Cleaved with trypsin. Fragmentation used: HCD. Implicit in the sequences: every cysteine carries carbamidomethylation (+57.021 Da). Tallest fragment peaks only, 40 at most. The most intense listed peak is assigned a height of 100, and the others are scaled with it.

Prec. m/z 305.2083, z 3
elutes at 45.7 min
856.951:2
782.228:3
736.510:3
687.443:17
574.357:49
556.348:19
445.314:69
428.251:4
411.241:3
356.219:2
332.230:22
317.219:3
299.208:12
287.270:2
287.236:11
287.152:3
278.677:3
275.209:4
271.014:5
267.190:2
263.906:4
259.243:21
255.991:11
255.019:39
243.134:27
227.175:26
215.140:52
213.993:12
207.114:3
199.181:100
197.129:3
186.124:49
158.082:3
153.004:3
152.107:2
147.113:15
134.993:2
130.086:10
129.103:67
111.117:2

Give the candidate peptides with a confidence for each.
1) LILELGKK, probability 99%

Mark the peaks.
a2 = 199.181 | y4 = 445.314 | y1-H2O = 129.103 | int LE-CO = 215.140 | y5 = 574.357 | int GK = 186.124 | int LE = 243.134 | b2 = 227.175 | y3 = 332.230 | y5-H2O = 556.348 | y6 = 687.443 | y1 = 147.113 | p-H2O^3+ = 299.208 | y1-NH3 = 130.086 | int ELGK = 428.251 | y2 = 275.209 | y5-H2O^2+ = 278.677 | int ILE = 356.219

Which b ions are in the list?
b2.

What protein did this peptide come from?
GRIP and coiled-coil domain-containing protein 2 (GCC2, Q8IWJ2), residues 623 to 630.

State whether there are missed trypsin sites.
Count: 1. Location: after K7.

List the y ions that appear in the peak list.
y1, y2, y3, y4, y5 and y6.